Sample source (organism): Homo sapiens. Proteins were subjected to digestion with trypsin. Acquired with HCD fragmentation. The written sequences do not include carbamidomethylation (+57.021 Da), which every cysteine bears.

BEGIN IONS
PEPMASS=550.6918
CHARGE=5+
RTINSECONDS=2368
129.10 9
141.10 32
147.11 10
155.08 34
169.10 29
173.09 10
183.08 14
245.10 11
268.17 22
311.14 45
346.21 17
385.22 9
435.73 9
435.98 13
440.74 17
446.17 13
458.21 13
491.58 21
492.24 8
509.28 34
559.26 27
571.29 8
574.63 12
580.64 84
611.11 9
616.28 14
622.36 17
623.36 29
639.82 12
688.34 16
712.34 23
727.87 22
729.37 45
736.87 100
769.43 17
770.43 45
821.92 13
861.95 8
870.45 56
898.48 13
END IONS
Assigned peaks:
- y(13)++, 736.87
- y(16)+++, 580.64
- y(16)++, 870.45
- b(7), 729.37
- internal PG, 155.08
- internal AP-CO, 141.10
- internal AP, 169.10
- internal PM[+15.9949]SNL, 559.26
- b(7)-NH3, 712.34
- b(3), 268.17
- y(13)-H2O++, 727.87
- y(13)+++, 491.58
- y(12)++, 688.34
- b(6), 616.28
- internal PM[+15.9949]SN, 446.17
- y(15)++, 821.92
- y(11)++, 639.82
- internal PM[+15.9949], 245.10
- y(1), 147.11
- y(3), 385.22
- y(1)-H2O, 129.10
- y(10)++, 571.29
Rank 1: VAPM[+15.9949]SNLLPAPGLPPHGQQAKEDHTK
Confidence in the match: 0.90
Alternative assignments: n/a
PTMs: oxidation on M4
Calculated monoisotopic mass: 2748.4017 Da
Precursor error: +7.6 ppm
Matched intensity: 65%
Cleavages seen: 11 of 25
Observed mass: 2748.423 Da
Order not shown by the fragments: V1-P3, M4-N6, L8-A10, G12-L13, G17-D23, H24-T25